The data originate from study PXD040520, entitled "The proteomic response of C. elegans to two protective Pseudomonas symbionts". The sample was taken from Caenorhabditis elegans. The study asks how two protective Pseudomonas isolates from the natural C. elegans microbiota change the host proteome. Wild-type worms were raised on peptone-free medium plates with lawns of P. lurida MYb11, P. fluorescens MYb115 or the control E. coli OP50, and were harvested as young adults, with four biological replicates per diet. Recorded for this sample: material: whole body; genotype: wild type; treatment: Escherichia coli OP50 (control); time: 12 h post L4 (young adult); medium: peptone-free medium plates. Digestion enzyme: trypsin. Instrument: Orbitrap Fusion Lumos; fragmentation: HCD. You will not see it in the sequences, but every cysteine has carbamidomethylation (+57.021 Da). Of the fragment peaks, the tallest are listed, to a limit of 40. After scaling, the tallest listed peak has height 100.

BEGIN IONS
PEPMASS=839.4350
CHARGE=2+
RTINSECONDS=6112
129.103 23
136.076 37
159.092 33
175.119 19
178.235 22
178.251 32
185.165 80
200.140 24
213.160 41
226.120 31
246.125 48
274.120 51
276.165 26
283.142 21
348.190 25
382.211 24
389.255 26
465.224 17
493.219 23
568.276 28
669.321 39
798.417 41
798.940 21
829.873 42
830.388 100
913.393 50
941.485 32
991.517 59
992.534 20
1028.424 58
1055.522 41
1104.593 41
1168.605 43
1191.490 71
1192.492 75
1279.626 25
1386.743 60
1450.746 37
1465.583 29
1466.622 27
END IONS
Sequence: QVGPQLNEM(ox)YIITR
Probability correct: 0.99
Modified residues: oxidation on M9 | Formula: C73H120N20O23S | Error: -0.1 ppm | Protein match: Nematode Specific Peptide family (nsph-4.2, G5ECF8) | Precursor neutral mass: 1676.855 Da | Order not fixed by the main ion series: Q1-V2, G3-P4, E8-I11
Fragment assignments:
Y immonium	136.076
y_1	175.119
a_2	200.140
y_2	276.165
internal GPQ	283.142
b_4	382.211
y_3	389.255
y_7	941.485
y_8	1055.522
y_9	1168.605
y_10-NH3	1279.626
y_12-CH4SO	1386.743
y_12	1450.746